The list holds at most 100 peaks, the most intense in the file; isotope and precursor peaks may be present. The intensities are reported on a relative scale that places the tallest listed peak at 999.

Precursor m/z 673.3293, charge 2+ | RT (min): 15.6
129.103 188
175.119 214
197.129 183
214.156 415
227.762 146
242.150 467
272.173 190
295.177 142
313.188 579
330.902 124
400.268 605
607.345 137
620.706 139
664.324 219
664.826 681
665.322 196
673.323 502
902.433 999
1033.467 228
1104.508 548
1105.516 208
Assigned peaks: 175.119 y1 +R, 272.173 y2 +P, 400.268 y3 +K, 902.433 y9, 1033.467 y10 +M, 1104.508 y11 +A, 242.150 b2 +QL, 313.188 b3 +A, 295.177 b3-H2O, 214.156 a2, 664.324 prec-H2O^2+, 1105.516 y11 13C
Best hit: QLAMGGGSEDKPR [99%]
Modifications: none | Chemical formula: C54H92N18O20S | Calculated mass: 1344.6456 Da | Intensity explained: 68% | Source protein: Alanine--tRNA ligase (alaS, A1AZL6) | Protein positions: 763-775 | Taxon: Paracoccus denitrificans | Stretches of unproven order: Q1-L2, G5-D10

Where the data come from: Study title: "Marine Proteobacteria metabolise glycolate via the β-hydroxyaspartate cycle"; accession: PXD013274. The analysed material came from Paracoccus denitrificans PD1222. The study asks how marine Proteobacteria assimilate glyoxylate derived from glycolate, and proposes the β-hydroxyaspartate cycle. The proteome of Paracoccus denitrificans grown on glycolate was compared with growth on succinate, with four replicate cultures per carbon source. The sample: strain: PD1222; material: cells; time: mid-exponential phase; extract: SDS lysate, tryptic peptides (SP3). The digest was prepared with trypsin. Which instrument? Q Exactive.